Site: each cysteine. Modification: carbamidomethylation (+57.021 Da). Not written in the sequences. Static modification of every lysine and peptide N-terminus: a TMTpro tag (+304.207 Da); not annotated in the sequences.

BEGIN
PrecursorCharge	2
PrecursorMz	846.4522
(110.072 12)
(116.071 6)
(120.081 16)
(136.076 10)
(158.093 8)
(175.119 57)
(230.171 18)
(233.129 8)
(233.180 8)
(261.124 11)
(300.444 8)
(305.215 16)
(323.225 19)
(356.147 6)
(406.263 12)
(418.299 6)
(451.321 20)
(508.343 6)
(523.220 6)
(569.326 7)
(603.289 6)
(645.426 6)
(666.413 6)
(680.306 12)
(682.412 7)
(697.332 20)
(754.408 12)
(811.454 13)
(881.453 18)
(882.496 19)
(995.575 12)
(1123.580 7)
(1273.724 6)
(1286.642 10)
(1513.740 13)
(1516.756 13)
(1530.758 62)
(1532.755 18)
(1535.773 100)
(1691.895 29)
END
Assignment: TYLQ[+0.9840]ALPYFDR - very strong
Modifications: deamidation on Q4; Elemental formula: C74[13C]7H119N15[15N]2O22; Theoretical neutral mass: 1690.8891 Da; Share of listed intensity explained: 43%; Backbone bonds with an ion: 7 of 10; From protein: NADH dehydrogenase [ubiquinone] iron-sulfur protein 2, mitochondrial (NDUFS2, O75306); Residues: 128-138; Precursor neutral mass: 1690.890 Da
Ions assigned: 175.12 is y1+ +R, 697.33 is y5+, 881.45 is y7+ +AL, 1123.58 is y9+ +LQ[+0.9840], 1286.64 is y10+ +Y, 406.26 is b1+ +T, 569.33 is b2+ +Y, 682.41 is b3+ +L, 811.45 is b4+ +Q[+0.9840], 882.50 is b5+ +A, 995.58 is b6+ +L, 158.09 is y1-NH3+, 680.31 is y5-NH3+, 1691.90 is parent+, 523.22 is internal-PYFD, 120.08 is imm F, 136.08 is imm Y, 305.22 is intact tag

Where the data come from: Taxonomy: Homo sapiens. Digest: trypsin. For these measurements the instrument was Q Exactive HF-X. Multiply charged fragments may be listed at their singly charged m/z, since the data were charge-deconvoluted.